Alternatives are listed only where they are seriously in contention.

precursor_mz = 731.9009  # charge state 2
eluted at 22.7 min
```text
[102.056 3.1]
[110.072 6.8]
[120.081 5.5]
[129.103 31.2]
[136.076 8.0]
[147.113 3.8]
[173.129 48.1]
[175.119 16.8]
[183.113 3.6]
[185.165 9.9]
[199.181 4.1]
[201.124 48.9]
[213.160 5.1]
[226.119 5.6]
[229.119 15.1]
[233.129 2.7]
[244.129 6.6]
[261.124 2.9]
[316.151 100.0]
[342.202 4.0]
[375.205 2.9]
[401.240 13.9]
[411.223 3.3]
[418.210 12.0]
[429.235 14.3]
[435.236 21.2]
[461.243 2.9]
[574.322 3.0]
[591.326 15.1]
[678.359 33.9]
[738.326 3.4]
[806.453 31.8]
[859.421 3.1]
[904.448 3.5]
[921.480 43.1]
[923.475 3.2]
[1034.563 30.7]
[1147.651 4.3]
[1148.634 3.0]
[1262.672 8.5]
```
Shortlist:
#1 SLDIIDKSGVPYR - 0.99
PTMs: none
Calculated monoisotopic mass: 1461.7827 Da
Mass error: +3.1 ppm
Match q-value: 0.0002
Protein's organism: Nitrospira moscoviensis
Precursor neutral mass: 1461.787 Da
Peak assignments: 316.151 [b3], 201.124 [b2], 173.129 [a2], 921.480 [y8], 678.359 [y6], 806.453 [y7], 1034.563 [y9], 435.236 [y3], 175.119 [y1], 591.326 [y5], 229.119 [int. LD], 429.235 [b4], 401.240 [a4], 418.210 [y3-NH3], 1262.672 [y11], 136.076 [imm. Y], 244.129 [int. DK], 1147.651 [y10], 342.202 [int. LDI], 183.113 [b2-H2O], 904.448 [y8-NH3], 411.223 [b4-H2O], 574.322 [y10++], 261.124 [int. PY], 461.243 [y8++], 233.129 [int. PY-CO]

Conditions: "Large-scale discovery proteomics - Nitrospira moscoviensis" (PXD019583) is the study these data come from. Derived from Nitrospira moscoviensis. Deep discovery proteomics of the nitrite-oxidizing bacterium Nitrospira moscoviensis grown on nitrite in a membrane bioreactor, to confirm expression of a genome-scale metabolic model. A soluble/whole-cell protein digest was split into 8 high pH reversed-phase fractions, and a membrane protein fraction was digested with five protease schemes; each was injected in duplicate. Recorded for this sample: strain: M-1; genome: NZ_CP011801.1; material: cells; medium: NOB mineral salts medium with nitrite; setting: membrane bioreactor, steady state; extract: membrane protein fraction (DDM solubilised). Digestion enzyme: trypsin. MS used: Q Exactive.